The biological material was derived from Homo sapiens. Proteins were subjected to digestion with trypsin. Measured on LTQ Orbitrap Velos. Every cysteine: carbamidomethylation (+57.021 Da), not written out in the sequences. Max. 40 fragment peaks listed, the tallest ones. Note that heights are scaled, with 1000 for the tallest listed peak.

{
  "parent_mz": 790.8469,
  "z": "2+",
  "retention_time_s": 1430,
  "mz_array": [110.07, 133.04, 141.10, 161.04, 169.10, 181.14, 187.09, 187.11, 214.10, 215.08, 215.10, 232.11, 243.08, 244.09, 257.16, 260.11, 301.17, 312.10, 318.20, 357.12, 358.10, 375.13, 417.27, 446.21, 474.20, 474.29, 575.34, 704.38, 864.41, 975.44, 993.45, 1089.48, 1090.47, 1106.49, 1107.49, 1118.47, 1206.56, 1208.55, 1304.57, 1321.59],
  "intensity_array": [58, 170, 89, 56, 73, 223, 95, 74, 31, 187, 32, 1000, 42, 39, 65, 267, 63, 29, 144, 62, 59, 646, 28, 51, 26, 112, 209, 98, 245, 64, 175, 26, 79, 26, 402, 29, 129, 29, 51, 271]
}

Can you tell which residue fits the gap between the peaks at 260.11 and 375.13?
With a residue mass of 115.03, aspartate (D) matches the gap of 115.02.

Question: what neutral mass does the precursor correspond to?
1579.679 Da; that is (m/z − 1.00728) times 2.

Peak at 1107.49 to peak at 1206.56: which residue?
Spacing 99.07 -> valine (V), residue mass 99.07.

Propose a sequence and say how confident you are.
CVDVNECETGVHR[Label:13C(6)]
Estimated confidence: 99%

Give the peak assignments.
181.14 y1, 318.20 y2, 417.27 y3, 474.29 y4, 575.34 y5, 704.38 y6, 864.41 y7, 993.45 y8, 1107.49 y9, 1206.56 y10, 1321.59 y11, 260.11 b2, 375.13 b3, 474.20 b4, 301.17 y2-NH3, 975.44 y8-H2O, 1089.48 y9-H2O, 1090.47 y9-NH3, 1304.57 y11-NH3, 357.12 b3-H2O, 133.04 a1, 232.11 a2, 446.21 a4, 187.11 int. VD-CO, 215.10 int. VD, 244.09 int. NE, 110.07 imm. H

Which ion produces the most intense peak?
That peak, m/z 232.11, is a2: the first 2 residues (CV), charge 1+, minus CO.